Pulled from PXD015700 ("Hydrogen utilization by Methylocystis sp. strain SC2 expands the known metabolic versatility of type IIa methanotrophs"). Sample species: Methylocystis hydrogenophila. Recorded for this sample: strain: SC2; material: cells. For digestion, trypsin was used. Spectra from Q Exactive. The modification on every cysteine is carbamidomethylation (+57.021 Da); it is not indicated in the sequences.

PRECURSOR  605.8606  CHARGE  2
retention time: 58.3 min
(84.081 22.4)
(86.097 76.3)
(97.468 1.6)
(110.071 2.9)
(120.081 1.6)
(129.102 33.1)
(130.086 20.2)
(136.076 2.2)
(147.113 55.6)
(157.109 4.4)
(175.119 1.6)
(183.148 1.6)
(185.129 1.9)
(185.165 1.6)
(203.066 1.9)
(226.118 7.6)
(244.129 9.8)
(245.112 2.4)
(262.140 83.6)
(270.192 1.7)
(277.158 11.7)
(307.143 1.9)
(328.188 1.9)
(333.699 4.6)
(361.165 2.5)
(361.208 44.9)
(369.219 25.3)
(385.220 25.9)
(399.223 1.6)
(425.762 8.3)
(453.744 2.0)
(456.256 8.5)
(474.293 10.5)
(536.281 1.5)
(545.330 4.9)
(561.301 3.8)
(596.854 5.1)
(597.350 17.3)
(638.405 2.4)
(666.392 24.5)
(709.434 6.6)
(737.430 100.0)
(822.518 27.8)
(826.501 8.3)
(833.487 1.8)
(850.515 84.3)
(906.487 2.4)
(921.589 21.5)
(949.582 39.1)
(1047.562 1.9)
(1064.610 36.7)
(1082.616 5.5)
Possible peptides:
- RIDAPLAIVDK: firm, 99%
Elemental formula: C54H95N15O16
Calculated mass: 1209.7081 Da
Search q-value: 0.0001
Neutral mass: 1209.707 Da
Peak labels:
(84.081 22.4) imm. K-NH3
(86.097 76.3) imm. L/I
(97.468 1.6) unknown
(110.071 2.9) unknown
(120.081 1.6) unknown
(129.102 33.1) y1-H2O
(130.086 20.2) y1-NH3
(136.076 2.2) unknown
(147.113 55.6) y1
(157.109 4.4) unknown
(175.119 1.6) unknown
(183.148 1.6) unknown
(185.129 1.9) internal-LA
(185.165 1.6) unknown
(203.066 1.9) unknown
(226.118 7.6) unknown
(244.129 9.8) y2-H2O
(245.112 2.4) y2-NH3
(262.140 83.6) y2
(270.192 1.7) b2
(277.158 11.7) b5++
(307.143 1.9) unknown
(328.188 1.9) internal-IVD
(333.699 4.6) b6++
(361.165 2.5) unknown
(361.208 44.9) y3
(369.219 25.3) b7++
(385.220 25.9) b3
(399.223 1.6) internal-AIVD
(425.762 8.3) b8++
(453.744 2.0) unknown
(456.256 8.5) b4
(474.293 10.5) y4
(536.281 1.5) b5-NH3
(545.330 4.9) y5
(561.301 3.8) unknown
(596.854 5.1) precursor-H2O++
(597.350 17.3) precursor-NH3++
(638.405 2.4) unknown
(666.392 24.5) b6
(709.434 6.6) a7
(737.430 100.0) b7
(822.518 27.8) a8
(826.501 8.3) y8
(833.487 1.8) b8-NH3
(850.515 84.3) b8
(906.487 2.4) unknown
(921.589 21.5) a9
(949.582 39.1) b9
(1047.562 1.9) unknown
(1064.610 36.7) b10
(1082.616 5.5) unknown